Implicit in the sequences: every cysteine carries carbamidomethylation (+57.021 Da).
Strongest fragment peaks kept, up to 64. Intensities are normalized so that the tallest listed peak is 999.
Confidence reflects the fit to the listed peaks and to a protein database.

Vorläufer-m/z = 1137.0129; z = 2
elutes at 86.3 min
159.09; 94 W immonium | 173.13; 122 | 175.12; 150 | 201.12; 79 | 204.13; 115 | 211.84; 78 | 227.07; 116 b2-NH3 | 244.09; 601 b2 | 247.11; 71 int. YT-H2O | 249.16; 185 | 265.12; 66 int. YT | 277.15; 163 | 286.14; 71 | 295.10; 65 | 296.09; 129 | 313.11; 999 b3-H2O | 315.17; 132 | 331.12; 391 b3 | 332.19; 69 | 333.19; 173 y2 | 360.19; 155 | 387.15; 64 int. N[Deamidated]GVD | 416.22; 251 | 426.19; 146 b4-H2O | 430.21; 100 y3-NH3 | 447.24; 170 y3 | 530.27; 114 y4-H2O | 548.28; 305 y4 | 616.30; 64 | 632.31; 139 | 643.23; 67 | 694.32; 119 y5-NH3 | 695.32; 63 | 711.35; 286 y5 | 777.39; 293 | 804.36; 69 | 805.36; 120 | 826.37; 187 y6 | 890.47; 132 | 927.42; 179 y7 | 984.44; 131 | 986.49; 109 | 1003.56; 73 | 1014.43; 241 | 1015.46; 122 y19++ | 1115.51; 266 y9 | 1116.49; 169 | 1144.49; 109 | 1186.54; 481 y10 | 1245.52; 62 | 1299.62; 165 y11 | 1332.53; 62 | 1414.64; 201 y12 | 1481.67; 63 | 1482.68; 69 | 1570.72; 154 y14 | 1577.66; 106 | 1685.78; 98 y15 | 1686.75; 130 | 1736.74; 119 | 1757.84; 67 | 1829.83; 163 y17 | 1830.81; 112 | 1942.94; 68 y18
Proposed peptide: DQSIGSN[Deamidated]GVDIATSTDYTNWK 98%
Modified residues: deamidation on N7
Backbone bonds with an ion: 15 of 20
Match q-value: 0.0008
Observed mass: 2272.011 Da
Order not shown by the fragments: D1-Q2, G5-S6, G8-V9, T13-S14, W20-K21

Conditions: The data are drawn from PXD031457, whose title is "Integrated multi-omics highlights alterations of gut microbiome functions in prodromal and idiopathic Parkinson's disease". Recorded for this sample: organism: human gut metagenome; material: feces. The digestion used trypsin. Which instrument? Q Exactive HF.